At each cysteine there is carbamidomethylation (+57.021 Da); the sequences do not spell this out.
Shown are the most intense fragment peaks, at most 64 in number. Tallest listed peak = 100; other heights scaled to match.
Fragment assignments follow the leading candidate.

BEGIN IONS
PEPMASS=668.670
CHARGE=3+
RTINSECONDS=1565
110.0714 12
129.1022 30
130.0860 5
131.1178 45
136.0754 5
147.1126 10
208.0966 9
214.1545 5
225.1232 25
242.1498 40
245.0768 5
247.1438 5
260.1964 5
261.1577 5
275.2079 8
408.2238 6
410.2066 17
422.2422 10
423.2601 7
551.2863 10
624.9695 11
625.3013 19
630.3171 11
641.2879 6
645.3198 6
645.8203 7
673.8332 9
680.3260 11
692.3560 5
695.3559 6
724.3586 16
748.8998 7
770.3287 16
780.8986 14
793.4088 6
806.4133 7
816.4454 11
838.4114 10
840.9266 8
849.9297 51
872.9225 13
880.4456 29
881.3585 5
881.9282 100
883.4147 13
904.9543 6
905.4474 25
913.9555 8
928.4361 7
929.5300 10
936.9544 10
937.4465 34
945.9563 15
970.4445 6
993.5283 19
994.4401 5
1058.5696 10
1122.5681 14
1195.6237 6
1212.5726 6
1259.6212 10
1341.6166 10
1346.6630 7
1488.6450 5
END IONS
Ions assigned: 147.1126 y1 +K | 275.2079 y2 +K | 422.2422 y3 +M(ox) | 551.2863 y4 +E | 680.3260 y5 +E | 793.4088 y6 +L | 880.4456 y7 +S | 993.5283 y8 +I | 1122.5681 y9 +E | 1259.6212 y10 +H | 630.3171 y10^2 | 1346.6630 y11 +S | 673.8332 y11^2 | 724.3586 y12^2 +T | 780.8986 y13^2 +L | 838.4114 y14^2 +D | 881.9282 y15^2 +S | 945.9563 y16^2 +Q | 242.1498 b2 +IQ | 129.1022 y1-H2O | 130.0860 y1-NH3 | 816.4454 y7-CH4SO | 929.5300 y8-CH4SO | 1058.5696 y9-CH4SO | 1195.6237 y10-CH4SO | 692.3560 y12-CH4SO^2 | 748.8998 y13-CH4SO^2 | 806.4133 y14-CH4SO^2 | 849.9297 y15-CH4SO^2 | 872.9225 y15-H2O^2 | 913.9555 y16-CH4SO^2 | 936.9544 y16-H2O^2 | 937.4465 y16-NH3^2 | 225.1232 b2-NH3 | 994.4401 b9-NH3 | 214.1545 a2 | 110.0714 imm. H
Call: IQSDLTSHEISLEEM(ox)KK
ID confidence: 99%
PTMs: oxidation on M15
Chemical formula: C84H142N22O32S
Share of listed intensity explained: 69%
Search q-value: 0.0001
Organism: Homo sapiens

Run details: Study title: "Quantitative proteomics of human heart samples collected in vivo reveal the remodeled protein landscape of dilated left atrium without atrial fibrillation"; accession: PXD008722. Organism of origin: Homo sapiens. The protease here was trypsin. Which instrument and fragmentation? Q Exactive and HCD.